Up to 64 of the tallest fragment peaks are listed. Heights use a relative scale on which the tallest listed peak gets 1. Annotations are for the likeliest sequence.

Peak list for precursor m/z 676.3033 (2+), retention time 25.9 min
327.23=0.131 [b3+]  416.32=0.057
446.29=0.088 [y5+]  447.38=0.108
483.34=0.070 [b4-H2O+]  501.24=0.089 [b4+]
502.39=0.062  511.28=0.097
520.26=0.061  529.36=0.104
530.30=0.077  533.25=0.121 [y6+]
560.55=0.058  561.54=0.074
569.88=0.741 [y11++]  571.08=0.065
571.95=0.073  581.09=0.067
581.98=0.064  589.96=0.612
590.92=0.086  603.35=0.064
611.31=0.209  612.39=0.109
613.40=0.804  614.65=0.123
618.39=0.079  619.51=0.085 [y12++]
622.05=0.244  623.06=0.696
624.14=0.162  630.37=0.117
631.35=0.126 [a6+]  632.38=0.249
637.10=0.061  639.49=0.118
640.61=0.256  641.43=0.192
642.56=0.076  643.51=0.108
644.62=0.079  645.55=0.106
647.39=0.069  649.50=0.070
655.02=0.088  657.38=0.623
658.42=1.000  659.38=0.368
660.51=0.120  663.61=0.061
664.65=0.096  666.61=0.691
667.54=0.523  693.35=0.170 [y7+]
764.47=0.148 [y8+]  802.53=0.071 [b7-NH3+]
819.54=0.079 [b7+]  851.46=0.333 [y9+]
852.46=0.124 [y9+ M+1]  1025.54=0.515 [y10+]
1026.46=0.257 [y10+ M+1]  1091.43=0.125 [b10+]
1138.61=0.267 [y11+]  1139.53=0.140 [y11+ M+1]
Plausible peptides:
1. NVLC(+71.04)SAC(+57.02)SGQGGK	0.90
Monoisotopic mass: 1350.6020 Da
Error: -7.4 ppm
Share of listed intensity explained: 29%
Bonds covered: 9 of 12
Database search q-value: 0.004
Protein: DnaJ homolog subfamily A member 2 (Dnaja2, Q9QYJ0)
Taxon: Mus musculus
Order not fixed by the main ion series: G9-Q10, G11-K13

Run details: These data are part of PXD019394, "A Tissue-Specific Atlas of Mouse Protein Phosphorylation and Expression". The specimen is from Mus musculus. Sample conditions: run type: fraction series; material: brain; extract: whole proteome, in-gel tryptic digest; fraction: 8. Digest: trypsin. Fragment spectra were generated by CID and measured on LTQ Orbitrap. Fragment m/z values are accurate only to about 0.5.